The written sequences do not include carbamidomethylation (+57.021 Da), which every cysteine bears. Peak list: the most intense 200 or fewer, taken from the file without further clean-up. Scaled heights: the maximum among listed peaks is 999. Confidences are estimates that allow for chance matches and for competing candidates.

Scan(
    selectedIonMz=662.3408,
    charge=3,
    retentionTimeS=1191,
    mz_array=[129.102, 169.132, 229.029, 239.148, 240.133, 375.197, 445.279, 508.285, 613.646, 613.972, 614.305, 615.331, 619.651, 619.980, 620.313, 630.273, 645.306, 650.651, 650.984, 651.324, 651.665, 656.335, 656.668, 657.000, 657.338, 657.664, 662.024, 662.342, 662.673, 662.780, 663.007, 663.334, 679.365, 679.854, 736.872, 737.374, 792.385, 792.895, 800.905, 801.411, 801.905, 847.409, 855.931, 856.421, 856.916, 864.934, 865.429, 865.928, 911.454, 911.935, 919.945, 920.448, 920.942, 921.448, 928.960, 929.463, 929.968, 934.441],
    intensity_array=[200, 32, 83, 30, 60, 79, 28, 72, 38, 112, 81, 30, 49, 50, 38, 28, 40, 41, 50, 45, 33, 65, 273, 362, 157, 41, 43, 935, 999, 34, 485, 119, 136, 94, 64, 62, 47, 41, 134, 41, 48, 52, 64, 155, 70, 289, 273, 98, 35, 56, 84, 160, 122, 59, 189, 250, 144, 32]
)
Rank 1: KQQQDQVDRNIKEARE
Certainty: confident, 99%
Mods: none
Mass error: -4.0 ppm
Matched intensity: 78%
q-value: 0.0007
From protein: Non-POU domain-containing octamer-binding protein (NONO, Q15233)
Measured neutral mass: 1984.001 Da
Fragment assignments:
- b2-H2O, 239.148
- b2-NH3, 240.133
- y3, 375.197
- y8++, 508.285
- y10++, 615.331
- precursor-H2O+++, 656.335
- precursor-NH3+++, 656.668
- precursor-NH3+++ isotope, 657.000
- precursor-NH3+++ 2nd isotope, 657.338
- precursor+++, 662.342
- precursor+++ isotope, 662.673
- precursor+++ 2nd isotope, 663.007
- y11++, 679.365
- y12++, 736.872
- y12++ isotope, 737.374
- y13-NH3++, 792.385
- y13++, 800.905
- y13++ isotope, 801.411
- y14-H2O++, 855.931
- y14-NH3++, 856.421
- y14-NH3++ isotope, 856.916
- y14++, 864.934
- y14++ isotope, 865.429
- y14++ 2nd isotope, 865.928
- y15-NH3++, 920.448
- y15-NH3++ isotope, 920.942
- y15-NH3++ 2nd isotope, 921.448
- y15++, 928.960
- y15++ isotope, 929.463
- y15++ 2nd isotope, 929.968

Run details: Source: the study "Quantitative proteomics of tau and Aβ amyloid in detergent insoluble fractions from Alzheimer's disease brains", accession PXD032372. Sample species: Homo sapiens. Conditions of this sample: material: frontal cortex; clinical group: Alzheimer's disease. The digesting enzyme was Lys-N. The instrument in this experiment was Orbitrap Eclipse; ions were fragmented by HCD.